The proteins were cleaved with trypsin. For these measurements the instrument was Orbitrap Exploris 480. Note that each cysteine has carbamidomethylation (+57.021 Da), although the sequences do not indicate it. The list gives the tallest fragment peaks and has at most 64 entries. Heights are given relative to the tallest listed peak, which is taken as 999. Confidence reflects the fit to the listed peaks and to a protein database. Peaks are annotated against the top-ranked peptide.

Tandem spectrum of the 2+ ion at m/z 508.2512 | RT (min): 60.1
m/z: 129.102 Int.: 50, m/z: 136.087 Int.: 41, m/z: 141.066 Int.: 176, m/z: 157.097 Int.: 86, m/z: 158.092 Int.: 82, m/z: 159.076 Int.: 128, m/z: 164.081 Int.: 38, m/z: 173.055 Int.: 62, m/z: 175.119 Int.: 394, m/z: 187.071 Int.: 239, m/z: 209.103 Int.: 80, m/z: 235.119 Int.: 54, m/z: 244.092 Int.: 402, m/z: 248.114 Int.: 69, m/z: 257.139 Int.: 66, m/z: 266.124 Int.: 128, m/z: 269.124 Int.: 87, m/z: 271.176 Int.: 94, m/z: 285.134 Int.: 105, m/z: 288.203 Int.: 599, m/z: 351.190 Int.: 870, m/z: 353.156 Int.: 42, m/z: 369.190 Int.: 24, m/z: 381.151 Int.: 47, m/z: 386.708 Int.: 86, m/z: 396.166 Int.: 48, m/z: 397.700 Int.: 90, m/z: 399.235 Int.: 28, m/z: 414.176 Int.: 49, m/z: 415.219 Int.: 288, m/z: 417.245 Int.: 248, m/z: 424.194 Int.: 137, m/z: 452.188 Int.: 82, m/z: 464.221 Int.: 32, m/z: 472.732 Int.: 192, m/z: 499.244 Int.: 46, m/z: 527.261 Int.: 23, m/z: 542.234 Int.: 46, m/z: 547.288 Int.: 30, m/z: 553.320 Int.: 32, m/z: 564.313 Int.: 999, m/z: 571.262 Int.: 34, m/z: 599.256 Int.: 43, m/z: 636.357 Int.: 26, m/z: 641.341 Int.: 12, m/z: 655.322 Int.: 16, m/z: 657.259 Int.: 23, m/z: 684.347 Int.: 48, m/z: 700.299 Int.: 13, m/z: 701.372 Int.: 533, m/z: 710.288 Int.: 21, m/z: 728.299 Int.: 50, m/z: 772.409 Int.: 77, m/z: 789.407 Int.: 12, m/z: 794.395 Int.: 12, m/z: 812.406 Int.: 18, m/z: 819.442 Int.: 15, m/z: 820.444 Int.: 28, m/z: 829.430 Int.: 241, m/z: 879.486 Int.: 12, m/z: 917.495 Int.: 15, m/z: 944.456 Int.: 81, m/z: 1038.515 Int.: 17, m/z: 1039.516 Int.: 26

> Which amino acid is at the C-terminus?
The residue is arginine (R).

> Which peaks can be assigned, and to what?
y1-NH3 (158.09), a2 (159.08), internal DG (173.06), y1 (175.12), b2 (187.07), internal AH (209.10), b3 (244.09), internal HF-CO (257.14), internal GAH (266.12), y2-NH3 (271.18), internal HF (285.13), y2 (288.20), y5^2+ (351.19), internal DGAH (381.15), y6^2+ (386.71), internal HFE-H2O (396.17), y3-H2O (399.24), internal HFE (414.18), y7^2+ (415.22), y3 (417.25), a5 (424.19), b5 (452.19), y8-NH3^2+ (464.22), y8^2+ (472.73), p-H2O^2+ (499.24), internal HFEL (527.26), y4-NH3 (547.29), y4 (564.31), a6 (571.26), b6 (599.26), y5-NH3 (684.35), a7 (700.30), y5 (701.37), b7-H2O (710.29), b7 (728.30), y6 (772.41), y7-NH3 (812.41), y7 (829.43), y8 (944.46)

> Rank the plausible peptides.
ADGAHFELR
Confidence: 99%

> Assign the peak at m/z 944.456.
m/z: 944.456 | Ion: y8 | Description: the last 8 residues (DGAHFELR), charge 1+

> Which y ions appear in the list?
y1, y2, y3, y4, y5, y6, y7 and y8.

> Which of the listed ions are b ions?
b2, b3, b5, b6 and b7.

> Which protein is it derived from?
Calcium homeostasis endoplasmic reticulum protein (CHERP, Q8IWX8, Homo sapiens), residues 203 to 211 (other genes whose proteins hold it: 1).